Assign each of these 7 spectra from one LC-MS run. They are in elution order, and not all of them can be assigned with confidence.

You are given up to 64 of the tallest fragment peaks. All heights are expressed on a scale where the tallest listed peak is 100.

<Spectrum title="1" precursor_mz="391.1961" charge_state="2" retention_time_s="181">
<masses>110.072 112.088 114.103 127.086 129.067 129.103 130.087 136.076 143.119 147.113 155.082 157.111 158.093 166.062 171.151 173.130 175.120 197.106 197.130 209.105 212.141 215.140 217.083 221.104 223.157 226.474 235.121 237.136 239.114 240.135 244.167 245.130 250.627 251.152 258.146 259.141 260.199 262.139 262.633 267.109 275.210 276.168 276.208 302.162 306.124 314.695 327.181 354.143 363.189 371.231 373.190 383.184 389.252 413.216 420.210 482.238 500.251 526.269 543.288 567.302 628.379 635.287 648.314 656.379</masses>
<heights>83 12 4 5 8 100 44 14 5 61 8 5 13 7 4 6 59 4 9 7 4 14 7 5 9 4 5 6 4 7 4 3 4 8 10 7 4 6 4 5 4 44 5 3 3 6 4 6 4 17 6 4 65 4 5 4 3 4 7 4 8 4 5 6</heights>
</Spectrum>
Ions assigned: none made
Candidates: not identified

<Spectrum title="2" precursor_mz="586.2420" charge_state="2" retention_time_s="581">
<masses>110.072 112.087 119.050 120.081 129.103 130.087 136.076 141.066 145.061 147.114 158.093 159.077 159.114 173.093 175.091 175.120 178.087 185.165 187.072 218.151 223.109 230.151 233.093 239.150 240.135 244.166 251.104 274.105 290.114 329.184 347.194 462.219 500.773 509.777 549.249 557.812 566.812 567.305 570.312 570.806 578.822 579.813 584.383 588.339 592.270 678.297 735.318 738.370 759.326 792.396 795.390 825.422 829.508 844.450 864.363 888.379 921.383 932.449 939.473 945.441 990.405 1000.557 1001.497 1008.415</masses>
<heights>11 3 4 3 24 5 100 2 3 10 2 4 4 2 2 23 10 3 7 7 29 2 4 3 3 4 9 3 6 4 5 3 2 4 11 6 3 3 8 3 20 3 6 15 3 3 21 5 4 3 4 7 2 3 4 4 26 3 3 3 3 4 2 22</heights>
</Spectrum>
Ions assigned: none made
Candidates: unidentified

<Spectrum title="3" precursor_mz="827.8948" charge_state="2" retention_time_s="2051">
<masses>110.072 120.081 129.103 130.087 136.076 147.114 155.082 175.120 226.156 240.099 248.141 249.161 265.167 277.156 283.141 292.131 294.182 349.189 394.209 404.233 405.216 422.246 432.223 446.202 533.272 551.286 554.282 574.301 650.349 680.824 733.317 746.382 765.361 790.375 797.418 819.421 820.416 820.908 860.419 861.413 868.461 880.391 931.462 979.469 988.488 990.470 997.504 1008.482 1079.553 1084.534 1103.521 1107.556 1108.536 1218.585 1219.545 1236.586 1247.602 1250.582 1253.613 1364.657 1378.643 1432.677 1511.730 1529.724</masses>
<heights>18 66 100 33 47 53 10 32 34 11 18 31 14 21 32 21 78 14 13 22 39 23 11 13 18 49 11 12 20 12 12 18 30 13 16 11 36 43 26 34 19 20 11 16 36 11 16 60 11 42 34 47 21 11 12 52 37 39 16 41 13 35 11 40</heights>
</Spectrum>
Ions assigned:
175.120  y1 +R
404.233  y3 +QT
1250.582  y10
1378.643  y11 +Q
277.156  b2 +IY
405.216  b3 +Q
1103.521  y9-H2O
680.824  y11-H2O++
249.161  a2
136.076  immonium Y
Candidates:
1. IYQEMKEEEAQTR | 30%

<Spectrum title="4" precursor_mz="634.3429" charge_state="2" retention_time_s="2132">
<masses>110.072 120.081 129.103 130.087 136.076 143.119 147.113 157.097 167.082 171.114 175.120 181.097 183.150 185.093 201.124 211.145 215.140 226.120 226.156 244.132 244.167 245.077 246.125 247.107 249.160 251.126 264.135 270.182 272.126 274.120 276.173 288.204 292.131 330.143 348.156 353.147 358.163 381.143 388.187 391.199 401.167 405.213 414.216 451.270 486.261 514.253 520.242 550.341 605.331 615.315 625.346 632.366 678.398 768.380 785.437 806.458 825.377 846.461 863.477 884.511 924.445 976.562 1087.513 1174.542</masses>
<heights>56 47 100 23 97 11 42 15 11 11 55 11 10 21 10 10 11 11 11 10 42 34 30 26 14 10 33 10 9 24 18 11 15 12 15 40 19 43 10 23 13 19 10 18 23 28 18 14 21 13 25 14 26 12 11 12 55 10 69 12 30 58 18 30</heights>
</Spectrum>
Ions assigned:
175.120  y1 +R
288.204  y2 +L
451.270  y3 +Y
550.341  y4 +V
678.398  y5 +Q
806.458  y6 +Q
863.477  y7 +G
976.562  y8 +L
292.131  b2 +QY
405.213  b3 +L
274.120  b2-H2O
388.187  b3-NH3
264.135  a2
625.346  prec-H2O++
391.199  int(QVY)
136.076  immonium Y
Candidates:
1. QYLGQQVYLR | 98%
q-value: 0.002

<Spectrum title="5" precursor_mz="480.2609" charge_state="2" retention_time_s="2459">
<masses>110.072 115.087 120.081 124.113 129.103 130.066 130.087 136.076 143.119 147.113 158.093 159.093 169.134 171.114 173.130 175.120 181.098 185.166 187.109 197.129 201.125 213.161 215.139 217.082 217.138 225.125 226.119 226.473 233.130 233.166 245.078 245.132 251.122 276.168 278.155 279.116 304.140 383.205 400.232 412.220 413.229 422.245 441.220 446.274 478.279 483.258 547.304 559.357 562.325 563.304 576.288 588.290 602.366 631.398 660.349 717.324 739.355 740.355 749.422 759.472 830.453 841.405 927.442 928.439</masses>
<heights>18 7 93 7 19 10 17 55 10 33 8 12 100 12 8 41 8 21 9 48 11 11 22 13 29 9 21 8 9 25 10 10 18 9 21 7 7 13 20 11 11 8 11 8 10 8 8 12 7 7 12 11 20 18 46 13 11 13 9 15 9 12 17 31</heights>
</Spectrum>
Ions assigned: none made
Candidates: unassigned

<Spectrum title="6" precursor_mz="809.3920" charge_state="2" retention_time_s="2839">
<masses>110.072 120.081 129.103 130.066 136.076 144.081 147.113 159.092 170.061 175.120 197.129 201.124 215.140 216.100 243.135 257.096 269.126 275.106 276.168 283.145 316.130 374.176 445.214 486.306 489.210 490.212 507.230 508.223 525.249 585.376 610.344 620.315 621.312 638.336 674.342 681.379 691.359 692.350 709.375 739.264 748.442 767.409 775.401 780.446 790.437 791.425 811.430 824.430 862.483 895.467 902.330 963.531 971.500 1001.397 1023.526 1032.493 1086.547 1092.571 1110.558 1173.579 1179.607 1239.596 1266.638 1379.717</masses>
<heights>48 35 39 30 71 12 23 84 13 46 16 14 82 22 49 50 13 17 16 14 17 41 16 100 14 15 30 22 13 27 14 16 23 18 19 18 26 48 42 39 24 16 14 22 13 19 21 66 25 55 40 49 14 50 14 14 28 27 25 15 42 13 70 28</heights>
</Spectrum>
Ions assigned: none made
Candidates: unassigned

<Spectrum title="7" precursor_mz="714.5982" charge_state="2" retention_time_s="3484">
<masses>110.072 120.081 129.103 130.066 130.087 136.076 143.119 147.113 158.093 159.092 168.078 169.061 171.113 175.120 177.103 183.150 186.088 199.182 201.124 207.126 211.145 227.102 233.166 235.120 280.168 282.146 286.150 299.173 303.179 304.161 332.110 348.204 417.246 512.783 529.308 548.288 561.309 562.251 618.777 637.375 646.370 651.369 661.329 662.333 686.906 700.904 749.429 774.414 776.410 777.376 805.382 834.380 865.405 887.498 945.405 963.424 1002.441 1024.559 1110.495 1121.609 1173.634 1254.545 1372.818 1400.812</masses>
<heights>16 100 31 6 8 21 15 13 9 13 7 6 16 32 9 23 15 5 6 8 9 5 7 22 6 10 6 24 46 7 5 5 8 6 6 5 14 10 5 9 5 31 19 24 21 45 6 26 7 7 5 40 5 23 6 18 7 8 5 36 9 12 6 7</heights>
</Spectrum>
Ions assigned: none made
Candidates: unidentified

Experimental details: The protease used was trypsin. Note that fragmentation was by HCD.